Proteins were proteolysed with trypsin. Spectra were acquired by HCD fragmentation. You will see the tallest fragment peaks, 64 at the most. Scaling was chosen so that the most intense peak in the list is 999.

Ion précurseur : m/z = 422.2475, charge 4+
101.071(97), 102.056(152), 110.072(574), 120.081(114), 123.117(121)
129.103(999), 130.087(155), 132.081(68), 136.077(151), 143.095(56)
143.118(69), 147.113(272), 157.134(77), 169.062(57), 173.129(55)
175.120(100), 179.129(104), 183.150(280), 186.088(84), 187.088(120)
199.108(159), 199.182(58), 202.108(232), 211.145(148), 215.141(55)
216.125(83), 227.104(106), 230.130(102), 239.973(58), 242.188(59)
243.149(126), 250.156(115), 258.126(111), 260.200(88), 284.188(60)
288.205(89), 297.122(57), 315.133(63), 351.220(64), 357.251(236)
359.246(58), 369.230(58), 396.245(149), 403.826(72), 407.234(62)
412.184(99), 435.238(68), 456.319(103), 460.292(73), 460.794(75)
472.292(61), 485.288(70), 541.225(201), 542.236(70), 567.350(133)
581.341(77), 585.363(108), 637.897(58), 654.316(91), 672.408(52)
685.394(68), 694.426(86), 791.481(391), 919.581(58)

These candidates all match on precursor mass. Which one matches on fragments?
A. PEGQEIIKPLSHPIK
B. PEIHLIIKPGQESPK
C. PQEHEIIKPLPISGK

Chosen: A (PEGQEIIKPLSHPIK). How many b and y ions match? 15 for A, 2 for B and 1 for C.

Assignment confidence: confident
Ions assigned: 147.113 (y1 +K); 260.200 (y2 +I); 357.251 (y3 +P); 179.129 (y3++); 581.341 (y5 +SH); 694.426 (y6 +L); 791.481 (y7 +P); 396.245 (y7++); 919.581 (y8 +K); 460.292 (y8++); 637.897 (y11++ +EII); 227.104 (b2 +PE); 412.184 (b4 +GQ); 541.225 (b5 +E); 654.316 (b6 +I); 129.103 (y1-H2O); 130.087 (y1-NH3); 242.188 (y2-H2O); 199.108 (a2); 297.122 (internal EGQ-H2O); 315.133 (internal EGQ); 435.238 (internal PLSH); 101.071 (Q immonium); 102.056 (E immonium); 110.072 (H immonium); 460.794 (y8++ isotope)